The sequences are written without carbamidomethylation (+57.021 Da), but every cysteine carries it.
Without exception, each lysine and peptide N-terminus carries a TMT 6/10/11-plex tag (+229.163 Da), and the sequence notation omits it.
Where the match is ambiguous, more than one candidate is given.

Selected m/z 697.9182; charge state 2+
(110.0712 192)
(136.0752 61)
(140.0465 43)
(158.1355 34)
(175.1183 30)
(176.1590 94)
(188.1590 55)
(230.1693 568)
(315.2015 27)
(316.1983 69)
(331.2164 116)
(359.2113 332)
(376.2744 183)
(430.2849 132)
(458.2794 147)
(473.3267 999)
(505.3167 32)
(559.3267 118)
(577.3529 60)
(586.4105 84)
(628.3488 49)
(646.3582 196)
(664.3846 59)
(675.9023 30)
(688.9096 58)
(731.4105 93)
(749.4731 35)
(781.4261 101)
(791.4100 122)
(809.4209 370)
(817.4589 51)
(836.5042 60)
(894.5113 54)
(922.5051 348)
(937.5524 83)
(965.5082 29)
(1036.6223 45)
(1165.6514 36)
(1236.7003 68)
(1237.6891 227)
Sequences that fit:
1. EVTSYIPK, very high
Modifications: only the fixed ones
Molecular formula: C59[13C]8H109N11[15N]2O18
Calculated monoisotopic mass: 1393.8223 Da
Intensity explained: 78%
Backbone bonds with an ion: 7 of 7
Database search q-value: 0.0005
Protein's organism: Nematostella vectensis
Order taken from the database: none
Assignments:
(110.0712 192) unknown
(136.0752 61) Y immonium
(140.0465 43) unknown
(158.1355 34) unknown
(175.1183 30) unknown
(176.1590 94) unknown
(188.1590 55) unknown
(230.1693 568) intact tag
(315.2015 27) unknown
(316.1983 69) unknown
(331.2164 116) a1
(359.2113 332) b1
(376.2744 183) y1
(430.2849 132) a2
(458.2794 147) b2
(473.3267 999) y2
(505.3167 32) unknown
(559.3267 118) b3
(577.3529 60) unknown
(586.4105 84) y3
(628.3488 49) b4-H2O
(646.3582 196) b4
(664.3846 59) unknown
(675.9023 30) unknown
(688.9096 58) parent-H2O++
(731.4105 93) unknown
(749.4731 35) y4
(781.4261 101) a5
(791.4100 122) b5-H2O
(809.4209 370) b5
(817.4589 51) unknown
(836.5042 60) y5
(894.5113 54) a6
(922.5051 348) b6
(937.5524 83) y6
(965.5082 29) unknown
(1036.6223 45) y7
(1165.6514 36) unknown
(1236.7003 68) unknown
(1237.6891 227) unknown

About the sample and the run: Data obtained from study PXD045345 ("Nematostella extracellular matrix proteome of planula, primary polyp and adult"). The sample analysed here came from Nematostella vectensis. Mesoglea decellularized with N-lauryl-sarcosinate and water washes; proteins solubilized in 1 M DTT at 90 °C, TCA precipitated, SP3 trypsin digestion, TMT10plex labelling pooled as TMT9plex, offline high pH RP fractionation, LC-MS/MS on Q Exactive. The sample: material: decellularized mesoglea (extracellular matrix). Cleaved with trypsin. Instrument for these spectra: Q Exactive.